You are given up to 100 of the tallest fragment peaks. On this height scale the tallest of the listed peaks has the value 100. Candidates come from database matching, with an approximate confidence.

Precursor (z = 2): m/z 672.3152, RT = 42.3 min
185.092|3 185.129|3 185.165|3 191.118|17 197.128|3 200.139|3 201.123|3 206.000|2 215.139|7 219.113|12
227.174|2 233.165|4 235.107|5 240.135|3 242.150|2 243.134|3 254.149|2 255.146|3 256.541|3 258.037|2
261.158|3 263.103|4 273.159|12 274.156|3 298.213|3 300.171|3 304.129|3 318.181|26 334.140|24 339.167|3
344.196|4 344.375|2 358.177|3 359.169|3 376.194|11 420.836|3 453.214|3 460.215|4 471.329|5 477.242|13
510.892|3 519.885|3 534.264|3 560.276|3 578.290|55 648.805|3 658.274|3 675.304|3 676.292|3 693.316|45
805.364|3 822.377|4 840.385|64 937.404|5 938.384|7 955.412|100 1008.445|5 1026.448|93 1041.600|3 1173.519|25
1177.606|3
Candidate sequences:
1. GLFADFDTTSNR (confidence 99%)
Molecular formula: C58H86N16O21
Monoisotopic mass: 1342.6153 Da
Mass error: +0.4 ppm
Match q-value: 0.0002
Source protein: site-specific DNA-methyltransferase (adenine-specific) (hsdM-2, Q8KBA8)
Organism: Chlorobaculum tepidum
Neutral mass: 1342.616 Da
Stretches of unproven order: G1-L2, S10-R12
Identified fragments: 191.118 -> int. FA-CO, 219.113 -> int. FA, 233.165 -> int. LF-CO, 235.107 -> int. DF-CO, 261.158 -> int. LF, 263.103 -> int. DF, 300.171 -> b3-H2O, 318.181 -> b3, 334.140 -> int. FAD, 359.169 -> y3-NH3, 376.194 -> y3, 460.215 -> y4-NH3, 477.242 -> y4, 560.276 -> y5-H2O, 578.290 -> y5, 675.304 -> y6-H2O, 676.292 -> y6-NH3, 693.316 -> y6, 822.377 -> y7-H2O, 840.385 -> y7, 937.404 -> y8-H2O, 938.384 -> y8-NH3, 955.412 -> y8, 1008.445 -> y9-H2O, 1026.448 -> y9, 1173.519 -> y10

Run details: Sample source (organism): Chlorobaculum tepidum TLS. The sample: material: extracellular sulfur globules; time: 40 hours post incubation. Enzyme used for proteolysis: trypsin. MS2 fragmentation method: HCD.